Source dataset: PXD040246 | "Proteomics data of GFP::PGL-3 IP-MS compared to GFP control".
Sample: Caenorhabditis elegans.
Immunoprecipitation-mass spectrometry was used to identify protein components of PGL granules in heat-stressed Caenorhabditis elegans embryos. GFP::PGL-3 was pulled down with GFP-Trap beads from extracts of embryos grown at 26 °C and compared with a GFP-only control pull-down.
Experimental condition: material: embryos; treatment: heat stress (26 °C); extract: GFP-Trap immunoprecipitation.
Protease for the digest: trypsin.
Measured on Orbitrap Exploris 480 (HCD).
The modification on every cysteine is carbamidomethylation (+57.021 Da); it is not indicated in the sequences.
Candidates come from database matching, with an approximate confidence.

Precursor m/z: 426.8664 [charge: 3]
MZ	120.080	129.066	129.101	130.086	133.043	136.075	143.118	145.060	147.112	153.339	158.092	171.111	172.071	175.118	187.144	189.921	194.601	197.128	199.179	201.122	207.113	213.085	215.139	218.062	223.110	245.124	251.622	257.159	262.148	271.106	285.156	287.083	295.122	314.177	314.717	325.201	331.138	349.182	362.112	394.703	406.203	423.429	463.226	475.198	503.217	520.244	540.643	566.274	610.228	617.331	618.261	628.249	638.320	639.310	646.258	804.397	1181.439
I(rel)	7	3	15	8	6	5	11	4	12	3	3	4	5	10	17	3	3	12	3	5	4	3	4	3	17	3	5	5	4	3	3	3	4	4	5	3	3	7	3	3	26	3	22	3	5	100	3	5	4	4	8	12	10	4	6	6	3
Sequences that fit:
1. GSCGIGGGIGGGSSR [99%]
Chemical formula: C48H83N19O20S; Theoretical neutral mass: 1277.5782 Da; Precursor error: -0.7 ppm; Matched intensity: 62%; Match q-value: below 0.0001; Neutral mass: 1277.577 Da; Stretches of unproven order: G1-S2, C3-G4
Matched peaks: 133.043 (Imm-C(cam)), 143.118 (int GI-CO), 145.060 (b2), 158.092 (y1-NH3), 171.111 (int GI), 172.071 (int GGG), 175.118 (y1), 194.601 (y4-H2O++), 223.110 (y5-H2O++), 245.124 (y2-NH3), 251.622 (y6-H2O++), 262.148 (y2), 285.156 (int GIGG), 287.083 (b3-H2O), 349.182 (y3), 362.112 (b4), 406.203 (y4), 463.226 (y5), 475.198 (b5), 503.217 (y6-NH3), 520.244 (y6), 618.261 (a8), 628.249 (b8-H2O), 646.258 (b8), 804.397 (y10)